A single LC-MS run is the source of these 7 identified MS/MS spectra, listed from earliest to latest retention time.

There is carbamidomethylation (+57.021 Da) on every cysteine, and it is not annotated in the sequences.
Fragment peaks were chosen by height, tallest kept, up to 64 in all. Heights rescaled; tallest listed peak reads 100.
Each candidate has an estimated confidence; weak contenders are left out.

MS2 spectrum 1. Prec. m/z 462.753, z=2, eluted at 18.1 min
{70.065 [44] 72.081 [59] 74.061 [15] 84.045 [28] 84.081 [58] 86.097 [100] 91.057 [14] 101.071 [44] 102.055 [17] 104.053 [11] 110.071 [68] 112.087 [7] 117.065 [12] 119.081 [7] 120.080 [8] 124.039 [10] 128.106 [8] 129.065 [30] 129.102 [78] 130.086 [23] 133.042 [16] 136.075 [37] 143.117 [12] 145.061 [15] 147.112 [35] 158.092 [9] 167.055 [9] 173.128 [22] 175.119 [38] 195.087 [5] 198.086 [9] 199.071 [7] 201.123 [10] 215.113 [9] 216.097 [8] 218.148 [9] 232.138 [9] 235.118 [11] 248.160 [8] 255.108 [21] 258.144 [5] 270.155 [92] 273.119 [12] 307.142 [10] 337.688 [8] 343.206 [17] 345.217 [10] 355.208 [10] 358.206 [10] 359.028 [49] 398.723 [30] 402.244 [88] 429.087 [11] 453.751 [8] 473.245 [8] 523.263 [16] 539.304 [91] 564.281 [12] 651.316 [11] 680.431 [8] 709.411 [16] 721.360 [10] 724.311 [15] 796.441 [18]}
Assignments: 175.119 y1 +R, 232.138 y2 +G, 402.244 y4 +GI, 539.304 y5 +H, 270.155 y5^2+, 709.411 y7 +GI, 355.208 y7^2+, 796.441 y8 +S, 398.723 y8^2+, 129.065 b2 +GA, 216.097 b3 +S, 273.119 b4 +G, 523.263 b6 +IH, 158.092 y1-17, 215.113 y2-17, 198.086 b3-18, 255.108 b4-18, 101.071 a2, 453.751 parent-18^2+, 117.065 internal SG-28, 145.061 internal SG, 195.087 internal HG, 258.144 internal SGI, 86.097 immonium L/I, 110.071 immonium H, 112.087 immonium R-17
Top hit: GASGIHGIGR (confident, 99%)
Modifications: none
Monoisotopic mass: 923.4937 Da
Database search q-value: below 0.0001
Source protein: Crustacean calcium-binding protein 23,Calcyphosin,Calcyphosin-like protein (MEDL_16816, A0A8S3RAP9)
Protein positions: 16-25

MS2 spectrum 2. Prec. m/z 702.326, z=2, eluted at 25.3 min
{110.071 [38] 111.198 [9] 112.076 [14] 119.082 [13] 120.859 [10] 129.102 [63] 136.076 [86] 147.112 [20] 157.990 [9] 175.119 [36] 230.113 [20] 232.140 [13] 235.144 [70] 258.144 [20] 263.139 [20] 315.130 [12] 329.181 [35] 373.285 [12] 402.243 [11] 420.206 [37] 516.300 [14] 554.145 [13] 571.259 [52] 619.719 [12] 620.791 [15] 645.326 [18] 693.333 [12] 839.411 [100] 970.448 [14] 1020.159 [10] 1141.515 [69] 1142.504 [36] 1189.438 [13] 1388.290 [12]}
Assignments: 175.119 y1 +R, 232.140 y2 +G, 402.243 y4 +AV, 645.326 y6 +NE, 839.411 y8 +HG, 420.206 y8^2+, 970.448 y9 +M, 1141.515 y11 +GN, 571.259 y11^2+, 620.791 y12^2+ +V, 263.139 b2 +YV, 235.144 a2, 693.333 parent-18^2+, 315.130 internal NEA, 110.071 immonium H, 136.076 immonium Y
Top hit: YVGNMHGNEAVGR (confident, 99%)
Modifications: none
Monoisotopic mass: 1402.6412 Da
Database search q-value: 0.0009
Source protein: CPM (MEDL_4211, A0A8S3PYF5)
Protein positions: 89-101

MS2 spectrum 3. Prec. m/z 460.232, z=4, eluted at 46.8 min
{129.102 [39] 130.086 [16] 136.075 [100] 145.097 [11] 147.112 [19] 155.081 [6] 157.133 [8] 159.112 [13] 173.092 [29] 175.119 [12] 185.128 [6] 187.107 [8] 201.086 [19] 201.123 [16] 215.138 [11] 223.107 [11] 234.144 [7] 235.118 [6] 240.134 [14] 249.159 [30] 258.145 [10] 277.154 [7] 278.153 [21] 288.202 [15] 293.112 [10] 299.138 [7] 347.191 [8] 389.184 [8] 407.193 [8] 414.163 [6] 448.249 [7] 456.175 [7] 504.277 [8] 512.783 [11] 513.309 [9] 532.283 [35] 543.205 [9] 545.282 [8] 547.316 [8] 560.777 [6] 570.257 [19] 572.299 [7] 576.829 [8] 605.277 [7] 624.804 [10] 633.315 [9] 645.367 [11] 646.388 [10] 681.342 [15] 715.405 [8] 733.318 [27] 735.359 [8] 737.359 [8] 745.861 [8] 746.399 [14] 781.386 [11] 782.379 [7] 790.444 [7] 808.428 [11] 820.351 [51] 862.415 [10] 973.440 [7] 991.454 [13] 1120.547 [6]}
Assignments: 147.112 y1 +K, 347.191 y3 +AE, 605.277 y5 +EE, 862.415 y7 +KE, 991.454 y8 +E, 624.804 y10^2+ +EK, 681.342 y11^2+ +I, 745.861 y12^2+ +E, 781.386 y13^2+ +A, 277.154 b2 +YI, 129.102 y1-18, 130.086 y1-17, 258.145 y2-18, 973.440 y8-18, 737.359 b12-18^2+, 249.159 a2, 136.075 immonium Y
Top hit: YIAEIEKEKEEEAEK (confident, 99%)
Modifications: none
Monoisotopic mass: 1836.8993 Da
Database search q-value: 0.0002
Source protein: Proteasome subunit alpha type (MEDL_61506, A0A8S3UW39)
Protein positions: 142-156

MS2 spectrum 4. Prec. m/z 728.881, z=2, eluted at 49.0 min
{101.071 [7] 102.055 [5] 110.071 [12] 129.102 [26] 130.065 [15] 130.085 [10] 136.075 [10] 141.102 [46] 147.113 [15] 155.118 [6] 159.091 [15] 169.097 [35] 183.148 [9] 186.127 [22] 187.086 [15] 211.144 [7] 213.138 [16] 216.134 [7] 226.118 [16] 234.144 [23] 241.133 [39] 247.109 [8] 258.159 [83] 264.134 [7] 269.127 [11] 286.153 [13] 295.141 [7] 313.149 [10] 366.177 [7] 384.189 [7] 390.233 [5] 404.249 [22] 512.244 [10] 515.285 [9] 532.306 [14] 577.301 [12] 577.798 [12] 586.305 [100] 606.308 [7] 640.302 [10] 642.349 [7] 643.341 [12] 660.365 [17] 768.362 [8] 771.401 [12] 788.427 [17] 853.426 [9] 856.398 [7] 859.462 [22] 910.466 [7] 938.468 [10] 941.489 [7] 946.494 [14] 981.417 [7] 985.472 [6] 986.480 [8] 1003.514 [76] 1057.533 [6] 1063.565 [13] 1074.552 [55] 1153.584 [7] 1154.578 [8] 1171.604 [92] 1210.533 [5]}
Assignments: 147.113 y1 +K, 234.144 y2 +S, 404.249 y4 +GL, 532.306 y5 +Q, 660.365 y6 +Q, 788.427 y7 +Q, 859.462 y8 +A, 946.494 y9 +S, 1003.514 y10 +G, 1074.552 y11 +A, 1171.604 y12 +P, 586.305 y12^2+, 286.153 b2 +WV, 129.102 y1-18, 130.085 y1-17, 216.134 y2-18, 515.285 y5-17, 643.341 y6-17, 771.401 y7-17, 986.480 y10-17, 1057.533 y11-17, 1153.584 y12-18, 1154.578 y12-17, 577.301 y12-18^2+, 577.798 y12-17^2+, 258.159 a2, 141.102 internal PA-28, 169.097 internal PA, 226.118 internal PAG, 313.149 internal PAGS, 384.189 internal PAGSA, 512.244 internal PAGSAQ, 101.071 immonium Q, 159.091 immonium W
Top hit: WVPAGSAQQQGLSK (confident, 99%)
Modifications: none
Monoisotopic mass: 1455.7470 Da
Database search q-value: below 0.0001

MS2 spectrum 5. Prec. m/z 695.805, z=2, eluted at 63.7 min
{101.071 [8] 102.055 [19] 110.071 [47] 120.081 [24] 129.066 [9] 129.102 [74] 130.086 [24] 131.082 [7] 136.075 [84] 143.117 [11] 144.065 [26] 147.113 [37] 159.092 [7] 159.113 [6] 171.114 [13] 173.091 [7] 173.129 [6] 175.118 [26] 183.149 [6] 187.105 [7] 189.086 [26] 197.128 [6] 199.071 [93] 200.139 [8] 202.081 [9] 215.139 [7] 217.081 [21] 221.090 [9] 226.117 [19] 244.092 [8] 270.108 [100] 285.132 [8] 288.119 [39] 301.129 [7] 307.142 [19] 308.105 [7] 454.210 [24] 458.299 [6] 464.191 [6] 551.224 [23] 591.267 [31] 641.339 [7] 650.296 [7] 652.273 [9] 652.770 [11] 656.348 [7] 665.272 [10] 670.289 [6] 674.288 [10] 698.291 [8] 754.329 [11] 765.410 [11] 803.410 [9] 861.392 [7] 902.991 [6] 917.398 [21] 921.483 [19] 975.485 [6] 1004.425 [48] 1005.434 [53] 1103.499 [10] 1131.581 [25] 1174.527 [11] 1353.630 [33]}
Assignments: 147.113 y1 +K, 307.142 y2 +C, 454.210 y3 +F, 591.267 y4 +H, 754.329 y5 +Y, 917.398 y6 +Y, 1004.425 y7 +S, 1103.499 y8 +V, 1174.527 y9 +A, 217.081 b2 +DT, 288.119 b3 +A, 129.102 y1-18, 130.086 y1-17, 199.071 b2-18, 270.108 b3-18, 189.086 a2, 143.117 internal AV-28, 159.113 internal VS-28, 171.114 internal AV, 173.091 internal TA, 187.105 internal VS, 285.132 internal HF, 301.129 internal YH, 308.105 internal FC, 464.191 internal YYH, 551.224 internal SYYH, 110.071 immonium H, 120.081 immonium F, 136.075 immonium Y, 1005.434 y7 iso1
Top hit: DTAVSYYHFCK (confident, 99%)
Modifications: only the fixed ones
Monoisotopic mass: 1389.6023 Da
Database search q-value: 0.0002
Source protein: Sulfotransferase domain-containing protein (MEDL_15578, A0A8S3R715)
Protein positions: 246-256

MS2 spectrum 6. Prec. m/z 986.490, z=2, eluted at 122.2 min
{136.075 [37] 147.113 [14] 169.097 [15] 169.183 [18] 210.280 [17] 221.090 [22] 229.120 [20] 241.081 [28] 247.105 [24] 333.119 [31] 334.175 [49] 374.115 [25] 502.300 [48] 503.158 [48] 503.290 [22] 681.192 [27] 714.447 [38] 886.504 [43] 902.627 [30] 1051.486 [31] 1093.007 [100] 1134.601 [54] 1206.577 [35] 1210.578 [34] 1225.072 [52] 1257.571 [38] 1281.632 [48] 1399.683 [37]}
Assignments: 147.113 y1 +K, 502.300 y5, 714.447 y7 +VI, 886.504 y9 +GD, 1134.601 y11 +FT, 1281.632 y12 +M(ox), 221.090 b2 +YG, 334.175 b3 +I, 136.075 immonium Y
Top hit: YGIIDEM(ox)FTGDVINAGIK (fairly confident, 90%)
Modifications: oxidation on M7
Monoisotopic mass: 1970.9659 Da
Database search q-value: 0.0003
Source protein: Peroxisomal bifunctional enzyme (MEDL_8554, A0A8S3QAR5)
Protein positions: 164-181

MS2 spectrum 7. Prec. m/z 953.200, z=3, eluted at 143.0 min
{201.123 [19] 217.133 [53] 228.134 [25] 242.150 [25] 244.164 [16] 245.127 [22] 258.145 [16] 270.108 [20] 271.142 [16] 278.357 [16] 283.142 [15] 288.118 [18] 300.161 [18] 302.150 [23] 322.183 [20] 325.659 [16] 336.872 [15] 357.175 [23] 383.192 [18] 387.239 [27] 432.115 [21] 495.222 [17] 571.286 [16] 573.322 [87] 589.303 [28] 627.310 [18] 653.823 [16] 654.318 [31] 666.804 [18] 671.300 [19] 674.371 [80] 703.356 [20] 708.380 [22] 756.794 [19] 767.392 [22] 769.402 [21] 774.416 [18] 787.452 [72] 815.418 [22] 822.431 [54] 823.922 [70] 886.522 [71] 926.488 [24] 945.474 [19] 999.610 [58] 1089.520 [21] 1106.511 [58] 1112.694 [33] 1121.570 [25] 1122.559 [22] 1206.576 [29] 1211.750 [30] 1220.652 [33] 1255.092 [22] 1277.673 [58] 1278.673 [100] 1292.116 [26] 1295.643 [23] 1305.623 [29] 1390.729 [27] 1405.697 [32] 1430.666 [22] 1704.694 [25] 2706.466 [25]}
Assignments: 573.322 y5, 674.371 y6 +T, 787.452 y7 +L, 886.522 y8 +V, 999.610 y9 +L, 1112.694 y10 +I, 1211.750 y11 +V, 322.183 b3 +LAH, 774.416 b8, 589.303 b12^2+, 653.823 b13^2+ +E, 1405.697 b14 +V, 703.356 b14^2+, 767.392 b15^2+ +Q, 823.922 b16^2+ +L, 258.145 y2-18, 945.474 b10-17, 815.418 b16-17^2+, 283.142 internal PAN, 357.175 internal QEV
Top hit: LAHPANLGSTSQEVQLVILVLTPTVEK (fairly confident, 90%)
Modifications: none
Monoisotopic mass: 2856.5961 Da
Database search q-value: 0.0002
Source protein: SLC4A11 (MEDL_31981, A0A8S3SD04)
Protein positions: 138-164

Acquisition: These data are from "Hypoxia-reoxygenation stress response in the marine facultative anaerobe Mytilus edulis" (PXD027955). The sample is from Mytilus edulis. Experimental condition: material: digestive gland mitochondria; extract: phosphoprotein enrichment; treatment: hypoxia-reoxygenation (10 min anoxia, 15 min reoxygenation). The protease used was trypsin. The instrument in this experiment was Q Exactive.